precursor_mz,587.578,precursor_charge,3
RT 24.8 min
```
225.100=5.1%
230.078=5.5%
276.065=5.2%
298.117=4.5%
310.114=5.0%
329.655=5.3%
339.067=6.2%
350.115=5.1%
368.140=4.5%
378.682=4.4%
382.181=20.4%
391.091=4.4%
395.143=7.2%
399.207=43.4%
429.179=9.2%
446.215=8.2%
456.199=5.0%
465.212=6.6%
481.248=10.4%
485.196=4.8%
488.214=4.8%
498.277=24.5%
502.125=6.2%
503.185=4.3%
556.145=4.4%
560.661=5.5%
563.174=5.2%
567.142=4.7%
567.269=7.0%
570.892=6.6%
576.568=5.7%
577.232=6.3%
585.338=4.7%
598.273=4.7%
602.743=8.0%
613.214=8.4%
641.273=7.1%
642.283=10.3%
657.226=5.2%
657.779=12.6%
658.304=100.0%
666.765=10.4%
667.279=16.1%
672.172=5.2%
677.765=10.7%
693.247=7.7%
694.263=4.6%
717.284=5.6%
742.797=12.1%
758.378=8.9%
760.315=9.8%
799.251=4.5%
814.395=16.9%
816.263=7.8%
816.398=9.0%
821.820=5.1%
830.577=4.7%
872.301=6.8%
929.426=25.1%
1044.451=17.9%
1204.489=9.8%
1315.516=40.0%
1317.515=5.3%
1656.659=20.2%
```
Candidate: NQWQC[+57.0215]DDGVC[+57.0215]VSHR, 0.99
Modifications: carbamidomethylation on C5 and carbamidomethylation on C10
Molecular formula: C70H105N25O25S2
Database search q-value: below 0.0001
Measured neutral mass: 1759.712 Da
Explained peaks:
  399.207 y3
  498.277 y4
  658.304 y5
  329.655 y5^2+
  814.395 y7
  929.426 y8
  465.212 y8^2+
  1044.451 y9
  1204.489 y10
  602.743 y10^2+
  666.765 y11^2+
  717.284 b5
  382.181 y3-NH3
  481.248 y4-NH3
  641.273 y5-NH3
  1315.516 y11-NH3
  657.779 y11-H2O^2+
  225.100 b2-H2O
  276.065 internal C[+57.0215]D
  391.091 internal C[+57.0215]DD

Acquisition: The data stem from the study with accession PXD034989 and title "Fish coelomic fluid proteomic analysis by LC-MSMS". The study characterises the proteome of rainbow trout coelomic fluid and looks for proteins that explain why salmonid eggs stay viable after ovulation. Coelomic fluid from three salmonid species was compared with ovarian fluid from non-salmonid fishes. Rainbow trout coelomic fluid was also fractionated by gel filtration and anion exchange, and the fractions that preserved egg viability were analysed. Enzyme: trypsin. The data come from timsTOF Pro.